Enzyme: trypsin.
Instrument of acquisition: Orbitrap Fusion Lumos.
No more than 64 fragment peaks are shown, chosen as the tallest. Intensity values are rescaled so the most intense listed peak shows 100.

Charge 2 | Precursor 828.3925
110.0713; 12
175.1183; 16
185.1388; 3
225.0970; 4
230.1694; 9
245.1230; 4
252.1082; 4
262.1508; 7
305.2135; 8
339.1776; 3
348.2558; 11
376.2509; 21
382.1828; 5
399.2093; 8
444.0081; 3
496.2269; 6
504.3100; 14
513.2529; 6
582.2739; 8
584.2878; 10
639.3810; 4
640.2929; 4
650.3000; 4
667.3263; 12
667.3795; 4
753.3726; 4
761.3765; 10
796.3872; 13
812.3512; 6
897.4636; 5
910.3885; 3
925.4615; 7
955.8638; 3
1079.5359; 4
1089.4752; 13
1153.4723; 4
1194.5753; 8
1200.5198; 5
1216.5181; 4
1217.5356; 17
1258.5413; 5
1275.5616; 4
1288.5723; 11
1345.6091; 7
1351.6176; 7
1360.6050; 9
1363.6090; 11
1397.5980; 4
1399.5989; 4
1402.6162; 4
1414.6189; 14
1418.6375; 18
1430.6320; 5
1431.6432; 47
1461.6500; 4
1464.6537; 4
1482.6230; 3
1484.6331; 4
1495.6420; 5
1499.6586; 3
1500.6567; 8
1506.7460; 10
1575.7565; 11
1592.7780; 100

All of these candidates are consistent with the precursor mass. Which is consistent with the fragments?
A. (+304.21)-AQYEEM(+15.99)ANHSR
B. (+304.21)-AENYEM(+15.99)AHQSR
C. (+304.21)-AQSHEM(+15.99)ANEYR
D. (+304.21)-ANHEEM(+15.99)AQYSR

Candidate A: (+304.21)-AQYEEM(+15.99)ANHSR. The b and y ion matches total 9 for A, 3 for B, 3 for C and 3 for D.

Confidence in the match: confident
Peak assignments: {"110.0713": "imm(H)", "175.1183": "y1", "245.1230": "y2-NH3", "262.1508": "y2", "305.2135": "cleaved tag", "348.2558": "a1", "376.2509": "b1", "382.1828": "y3-NH3", "399.2093": "y3", "496.2269": "y4-NH3", "504.3100": "b2", "513.2529": "y4", "584.2878": "y5", "639.3810": "a3", "667.3263": "y6-CH4SO", "667.3795": "b3", "796.3872": "precursor-CH4SO(2+)", "897.4636": "a5", "925.4615": "b5", "1079.5359": "b7-CH4SO"}